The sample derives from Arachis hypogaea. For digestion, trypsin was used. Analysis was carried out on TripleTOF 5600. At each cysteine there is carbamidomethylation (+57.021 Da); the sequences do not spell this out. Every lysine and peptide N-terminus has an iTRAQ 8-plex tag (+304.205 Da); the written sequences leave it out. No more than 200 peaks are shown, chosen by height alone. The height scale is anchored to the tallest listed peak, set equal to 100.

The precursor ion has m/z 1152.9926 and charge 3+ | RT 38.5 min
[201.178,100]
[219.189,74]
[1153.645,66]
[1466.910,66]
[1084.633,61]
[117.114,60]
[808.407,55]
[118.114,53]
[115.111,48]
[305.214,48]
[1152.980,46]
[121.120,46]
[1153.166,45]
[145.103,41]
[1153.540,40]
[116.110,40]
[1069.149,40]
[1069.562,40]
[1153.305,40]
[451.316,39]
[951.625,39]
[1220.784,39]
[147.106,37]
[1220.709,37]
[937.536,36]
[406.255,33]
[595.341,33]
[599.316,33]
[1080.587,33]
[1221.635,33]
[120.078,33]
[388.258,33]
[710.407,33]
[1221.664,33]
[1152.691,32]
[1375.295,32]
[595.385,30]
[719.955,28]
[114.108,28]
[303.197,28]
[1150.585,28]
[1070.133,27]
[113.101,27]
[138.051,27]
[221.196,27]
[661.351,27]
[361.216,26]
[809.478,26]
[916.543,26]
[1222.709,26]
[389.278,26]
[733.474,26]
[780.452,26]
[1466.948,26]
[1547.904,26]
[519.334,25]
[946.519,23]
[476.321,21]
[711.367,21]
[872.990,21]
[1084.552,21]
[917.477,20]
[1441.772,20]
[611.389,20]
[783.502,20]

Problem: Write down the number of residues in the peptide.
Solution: Residue count: 23.

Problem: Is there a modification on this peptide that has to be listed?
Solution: Yes, it bears deamidation on N20.

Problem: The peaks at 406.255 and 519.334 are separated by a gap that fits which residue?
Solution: The difference is 113.079, which corresponds to leucine or isoleucine (L/I), residue mass 113.084.

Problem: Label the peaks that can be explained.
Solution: {"451.316": "y1", "595.385": "y3", "710.407": "y4", "809.478": "y5", "937.536": "y6", "1221.664": "y8", "872.990": "y13++", "946.519": "y14++", "1069.562": "y16++", "406.255": "b1", "519.334": "b2", "476.321": "b3++", "1466.910": "b8", "783.502": "b9++", "661.351": "PQGQLH internal", "305.214": "tag ion", "113.101": "tag reporter", "114.108": "tag reporter", "115.111": "tag reporter", "116.110": "tag reporter", "117.114": "tag reporter", "118.114": "tag reporter", "121.120": "tag reporter"}

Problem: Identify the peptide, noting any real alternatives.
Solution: TLKPGDVFVFPQGQLHFQVN(deam)SGK - very strong